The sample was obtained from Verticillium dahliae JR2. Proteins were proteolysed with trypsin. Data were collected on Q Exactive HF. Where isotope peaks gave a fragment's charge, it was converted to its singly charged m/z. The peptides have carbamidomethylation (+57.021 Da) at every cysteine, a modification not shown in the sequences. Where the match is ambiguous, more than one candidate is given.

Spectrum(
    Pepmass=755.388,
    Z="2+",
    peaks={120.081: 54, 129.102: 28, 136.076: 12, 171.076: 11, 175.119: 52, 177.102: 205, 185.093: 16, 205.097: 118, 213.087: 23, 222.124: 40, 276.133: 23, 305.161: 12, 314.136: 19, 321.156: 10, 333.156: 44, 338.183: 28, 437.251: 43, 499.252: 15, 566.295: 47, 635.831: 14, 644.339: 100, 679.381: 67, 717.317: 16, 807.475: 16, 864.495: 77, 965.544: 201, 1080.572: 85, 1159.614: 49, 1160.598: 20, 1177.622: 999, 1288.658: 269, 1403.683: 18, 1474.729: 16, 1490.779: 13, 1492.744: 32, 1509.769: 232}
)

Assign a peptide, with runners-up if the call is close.
GFQPDTGKLEVYR
Certainty: 99%

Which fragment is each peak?
imm F: 120.081
imm Y: 136.076
y(1): 175.119
a(2): 177.102
internal PD-CO: 185.093
b(2): 205.097
internal PD: 213.087
internal FQ: 276.133
a(3): 305.161
internal PDT: 314.136
y(2)-NH3: 321.156
b(3): 333.156
y(2): 338.183
y(3): 437.251
internal PDTGK: 499.252
y(4): 566.295
y(11)-H2O++: 644.339
y(5): 679.381
y(6): 807.475
y(7): 864.495
y(8): 965.544
y(9): 1080.572
y(10)-H2O: 1159.614
y(10)-NH3: 1160.598
y(10): 1177.622
y(11)-NH3: 1288.658
precursor: 1509.769

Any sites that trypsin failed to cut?
Yes, 1; the enzyme did not cut after K8.

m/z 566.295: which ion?
m/z 566.295 is due to y(4), that is, the last 4 residues (EVYR), charge 1+.

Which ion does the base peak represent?
m/z 1177.622 corresponds to y(10), i.e. the last 10 residues (PDTGKLEVYR), charge 1+.

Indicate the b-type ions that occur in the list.
b2 and b3.